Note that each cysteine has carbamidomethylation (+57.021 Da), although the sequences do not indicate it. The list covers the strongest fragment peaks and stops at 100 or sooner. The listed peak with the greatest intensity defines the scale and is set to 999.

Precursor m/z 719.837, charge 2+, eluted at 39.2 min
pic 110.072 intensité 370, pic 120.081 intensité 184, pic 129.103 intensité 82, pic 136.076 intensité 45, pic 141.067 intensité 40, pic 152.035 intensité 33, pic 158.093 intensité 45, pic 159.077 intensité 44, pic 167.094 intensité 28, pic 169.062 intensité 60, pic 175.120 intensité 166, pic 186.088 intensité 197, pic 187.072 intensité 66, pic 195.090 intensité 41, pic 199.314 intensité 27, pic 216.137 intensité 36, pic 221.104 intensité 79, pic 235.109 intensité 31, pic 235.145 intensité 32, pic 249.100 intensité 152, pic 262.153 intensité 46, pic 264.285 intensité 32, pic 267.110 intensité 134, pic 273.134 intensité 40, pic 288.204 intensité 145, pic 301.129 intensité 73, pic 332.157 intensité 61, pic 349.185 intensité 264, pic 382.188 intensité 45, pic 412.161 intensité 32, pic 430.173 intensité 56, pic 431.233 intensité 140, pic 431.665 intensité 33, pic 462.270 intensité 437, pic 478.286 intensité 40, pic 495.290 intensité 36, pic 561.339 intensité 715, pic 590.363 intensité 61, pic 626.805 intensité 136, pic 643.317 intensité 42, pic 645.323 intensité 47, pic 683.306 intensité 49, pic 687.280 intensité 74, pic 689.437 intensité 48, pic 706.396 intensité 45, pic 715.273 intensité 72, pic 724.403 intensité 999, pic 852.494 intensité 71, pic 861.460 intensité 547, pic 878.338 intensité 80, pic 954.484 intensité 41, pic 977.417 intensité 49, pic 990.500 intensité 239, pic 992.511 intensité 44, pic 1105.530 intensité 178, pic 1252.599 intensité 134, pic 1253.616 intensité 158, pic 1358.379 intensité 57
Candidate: GQ[Deamidated]FDEHYVLSSR
Reliability: very strong
Not ruled out: -
Chemical formula: C63H91N17O22
Calculated mass: 1437.6525 Da
Share of listed intensity explained: 78%
Bond coverage: 10 of 11
Protein match: Creatine kinase S-type, mitochondrial (CKMT2, P17540)
Residues: 153-164
Fragment ions: 724.403 (y6), 561.339 (y5), 861.460 (y7), 462.270 (y4), 110.072 (H immonium), 349.185 (y3), 990.500 (y8), 120.081 (F immonium), 1105.530 (y9), 175.120 (y1), 249.100 (internal EH-H2O), 431.233 (y7++), 626.805 (y10++), 1252.599 (y10), 267.110 (internal EH), 878.338 (b7), 687.280 (a6), 301.129 (internal HY), 715.273 (b6), 187.072 (b2), 332.157 (y3-NH3), 169.062 (b2-H2O), 430.173 (internal EHY), 977.417 (b8), 262.153 (y2), 136.076 (Y immonium), 706.396 (y6-H2O), 158.093 (y1-NH3), 159.077 (a2), 273.134 (internal HY-CO), 412.161 (internal EHY-H2O)

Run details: Biological source: Homo sapiens. MS/MS fragmentation: HCD.